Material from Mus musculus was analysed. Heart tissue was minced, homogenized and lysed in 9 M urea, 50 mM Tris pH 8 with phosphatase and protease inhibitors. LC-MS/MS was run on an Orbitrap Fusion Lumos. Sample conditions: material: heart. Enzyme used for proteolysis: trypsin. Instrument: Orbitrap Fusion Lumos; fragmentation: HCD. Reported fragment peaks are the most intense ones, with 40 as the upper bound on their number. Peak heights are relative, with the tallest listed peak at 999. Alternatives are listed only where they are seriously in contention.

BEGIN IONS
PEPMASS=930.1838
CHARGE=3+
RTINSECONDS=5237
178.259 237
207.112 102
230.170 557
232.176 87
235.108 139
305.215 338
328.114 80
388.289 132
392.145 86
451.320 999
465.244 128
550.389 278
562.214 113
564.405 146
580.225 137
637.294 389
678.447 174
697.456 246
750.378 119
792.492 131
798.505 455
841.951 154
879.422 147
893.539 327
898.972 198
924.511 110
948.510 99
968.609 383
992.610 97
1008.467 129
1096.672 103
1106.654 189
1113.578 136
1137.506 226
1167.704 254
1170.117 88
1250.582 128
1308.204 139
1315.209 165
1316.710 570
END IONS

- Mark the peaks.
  {"tag ion": 305.215, "y1": 451.320, "b1": 465.244, "y2": 564.405, "b3": 637.294, "y3": 678.447, "b4": 750.378, "y4": 792.492, "b9++": 841.951, "b5": 879.422, "y5": 893.539, "b10++": 898.972, "precursor-NH3+++": 924.511, "b11++": 948.510, "y6": 992.610, "b6": 1008.467, "y7": 1106.654, "b7": 1137.506, "b8": 1250.582}

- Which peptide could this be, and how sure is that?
  [TMTpro]-C[Carbamidomethyl]GDLEEELK[TMTpro]NVTNNLK[TMTpro]
Conf.: confident, 99%
Alternatives: none close

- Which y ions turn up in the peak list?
  y1, y2, y3, y4, y5, y6 and y7.